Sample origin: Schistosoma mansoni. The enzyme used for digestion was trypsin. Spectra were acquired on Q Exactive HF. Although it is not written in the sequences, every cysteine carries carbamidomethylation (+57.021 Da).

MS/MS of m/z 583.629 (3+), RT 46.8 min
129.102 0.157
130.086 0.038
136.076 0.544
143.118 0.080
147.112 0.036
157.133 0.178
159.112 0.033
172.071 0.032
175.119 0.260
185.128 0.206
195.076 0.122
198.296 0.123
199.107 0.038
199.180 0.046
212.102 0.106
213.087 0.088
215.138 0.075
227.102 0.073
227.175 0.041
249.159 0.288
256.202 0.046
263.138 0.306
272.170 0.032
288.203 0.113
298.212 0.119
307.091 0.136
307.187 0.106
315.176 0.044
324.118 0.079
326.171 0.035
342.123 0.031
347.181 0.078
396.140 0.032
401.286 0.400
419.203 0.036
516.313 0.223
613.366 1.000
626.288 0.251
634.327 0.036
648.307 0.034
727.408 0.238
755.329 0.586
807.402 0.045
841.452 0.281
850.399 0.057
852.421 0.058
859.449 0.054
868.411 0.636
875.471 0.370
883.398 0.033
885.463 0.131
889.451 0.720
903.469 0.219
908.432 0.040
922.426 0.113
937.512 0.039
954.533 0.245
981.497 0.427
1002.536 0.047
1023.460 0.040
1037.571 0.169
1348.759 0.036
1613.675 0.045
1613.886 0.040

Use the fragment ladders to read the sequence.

The neutral mass calculated from the precursor m/z 583.629 and charge 3+ is 1747.865 Da.

The y ladder begins at 19.018 (water plus a proton) and is read from the C-terminus:
y1 175.119: +156.101 = R
y2 288.203: +113.084 = L/I
y3 401.286: +113.083 = L/I
y4 516.313: +115.027 = D
y5 613.366: +97.053 = P
y6 727.408: +114.042 = N
y7 841.452: +114.044 = N
y8 954.533: +113.081 = L/I
Step from the final y ion to the whole peptide (MH+): 794.34 = a gap that this step does not resolve

b ions in order from the N-terminus, measured from a proton (1.007):
b2 212.102: +211.095 = maybe N + P; order not shown
b 648.307: +436.205 = a gap that this step does not resolve
b 908.432: +260.125 = maybe L/I + M(+15.99), or P + Y; order not shown

Across the two ladders, b 648.307 to the complement of y 954.533: 147.04 = M(+15.99)

These steps get as far as [211.095][436.205]M[+15.9949]LNNPDLLR, leaving the gaps open. Leu and Ile weigh the same, so both are written L.

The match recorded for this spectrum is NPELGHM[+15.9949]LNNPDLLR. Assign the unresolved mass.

Gap 211.095 -> NP (211.096)
Gap 436.205 -> ELGH (436.207)
Whole peptide: calculated 1747.868 Da, measured 1747.865.

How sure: confident
Marked peaks: y5 (613.366), y3 (401.286), y7 (841.452), y1 (175.119), y8 (954.533), y6 (727.408), y4 (516.313), y9-CH4SO (1037.571), b2-NH3 (195.076), y2 (288.203), b2 (212.102), y5 2+ (307.187), b3-NH3 (324.118), b8 (908.432), y8-NH3 (937.512), int(PDL) (326.171), b6 (648.307), int(GHM[+15.9949]) (342.123)